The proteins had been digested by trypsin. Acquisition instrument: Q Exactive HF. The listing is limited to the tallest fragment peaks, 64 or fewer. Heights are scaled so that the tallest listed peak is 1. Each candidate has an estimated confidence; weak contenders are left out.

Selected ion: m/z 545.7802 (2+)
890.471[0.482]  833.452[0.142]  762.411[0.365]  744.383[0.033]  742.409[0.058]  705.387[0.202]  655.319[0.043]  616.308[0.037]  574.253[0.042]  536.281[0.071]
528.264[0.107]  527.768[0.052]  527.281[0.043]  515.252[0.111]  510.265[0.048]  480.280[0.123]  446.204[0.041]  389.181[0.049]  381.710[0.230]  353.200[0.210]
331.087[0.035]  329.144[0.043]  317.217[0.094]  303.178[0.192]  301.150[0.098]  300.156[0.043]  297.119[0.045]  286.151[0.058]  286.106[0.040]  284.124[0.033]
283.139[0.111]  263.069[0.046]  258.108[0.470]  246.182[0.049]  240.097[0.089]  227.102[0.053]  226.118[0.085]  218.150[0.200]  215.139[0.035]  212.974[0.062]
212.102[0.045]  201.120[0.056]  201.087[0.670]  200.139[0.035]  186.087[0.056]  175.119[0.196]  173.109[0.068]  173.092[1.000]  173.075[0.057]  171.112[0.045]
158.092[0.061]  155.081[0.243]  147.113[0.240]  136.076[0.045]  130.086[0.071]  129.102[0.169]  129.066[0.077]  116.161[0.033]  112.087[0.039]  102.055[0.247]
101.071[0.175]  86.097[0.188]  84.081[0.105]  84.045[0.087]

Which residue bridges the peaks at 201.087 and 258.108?
The step is 57.021; glycine (G) has residue mass 57.021 and matches it.

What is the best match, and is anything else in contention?
AEGAGPQYVAK
Reliability: 99%

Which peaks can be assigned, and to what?
m/z 84.045: immonium E-18
m/z 84.081: immonium K-17
m/z 101.071: immonium Q
m/z 102.055: immonium E
m/z 129.066: internal-GA
m/z 129.102: y1-18
m/z 130.086: y1-17
m/z 136.076: immonium Y
m/z 147.113: y1
m/z 155.081: internal-GP
m/z 171.112: internal-VA
m/z 173.092: a2
m/z 186.087: internal-GAG
m/z 200.139: y2-18
m/z 201.087: b2
m/z 201.120: y2-17
m/z 218.150: y2
m/z 226.118: internal-PQ
m/z 240.097: b3-18
m/z 258.108: b3
m/z 283.139: internal-GPQ
m/z 301.150: a4
m/z 317.217: y3
m/z 329.144: b4
m/z 353.200: y6(2+)
m/z 381.710: y7(2+)
m/z 389.181: internal-PQY
m/z 446.204: internal-GPQY
m/z 480.280: y4
m/z 510.265: y10(2+)
m/z 705.387: y6
m/z 762.411: y7
m/z 833.452: y8
m/z 890.471: y9

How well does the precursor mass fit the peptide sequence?
Computed m/z 545.7800, giving +0.3 ppm error.